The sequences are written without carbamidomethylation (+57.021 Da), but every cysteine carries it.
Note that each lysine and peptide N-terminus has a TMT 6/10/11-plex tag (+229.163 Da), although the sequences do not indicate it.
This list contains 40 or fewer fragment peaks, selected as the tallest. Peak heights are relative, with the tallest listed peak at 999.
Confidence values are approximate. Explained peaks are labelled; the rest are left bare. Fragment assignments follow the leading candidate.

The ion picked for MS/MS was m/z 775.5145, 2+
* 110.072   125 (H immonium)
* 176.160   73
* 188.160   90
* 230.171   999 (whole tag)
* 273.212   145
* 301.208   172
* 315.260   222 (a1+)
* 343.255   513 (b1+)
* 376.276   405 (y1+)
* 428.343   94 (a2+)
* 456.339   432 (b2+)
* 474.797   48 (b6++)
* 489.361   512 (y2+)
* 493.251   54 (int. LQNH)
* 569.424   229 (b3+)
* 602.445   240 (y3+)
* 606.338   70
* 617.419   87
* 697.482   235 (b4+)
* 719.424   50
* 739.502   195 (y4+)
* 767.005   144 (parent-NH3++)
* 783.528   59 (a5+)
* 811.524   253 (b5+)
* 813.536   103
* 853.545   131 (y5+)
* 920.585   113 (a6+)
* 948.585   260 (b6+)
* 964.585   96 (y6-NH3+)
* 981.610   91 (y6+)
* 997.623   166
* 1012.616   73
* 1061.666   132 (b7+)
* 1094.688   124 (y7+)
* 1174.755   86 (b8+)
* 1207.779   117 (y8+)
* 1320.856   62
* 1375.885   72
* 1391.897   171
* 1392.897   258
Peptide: LILQNHILK
How sure: 99%
Modifications: only the fixed ones; Precursor mass error: +1.5 ppm; Share of listed intensity explained: 79%; Protein's organism: Homo sapiens; Measured neutral mass: 1549.014 Da; Residues whose order the peaks leave open: none

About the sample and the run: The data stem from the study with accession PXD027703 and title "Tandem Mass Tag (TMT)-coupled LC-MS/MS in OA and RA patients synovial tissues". The origin of the sample is Homo sapiens. Experimental condition: run type: fraction series; material: synovial tissue; mixed groups: rheumatoid arthritis pools and osteoarthritis pools; extract: high pH reversed-phase peptide fraction. Peptides were generated by digestion with trypsin. Fragment spectra were generated by HCD and measured on Q Exactive.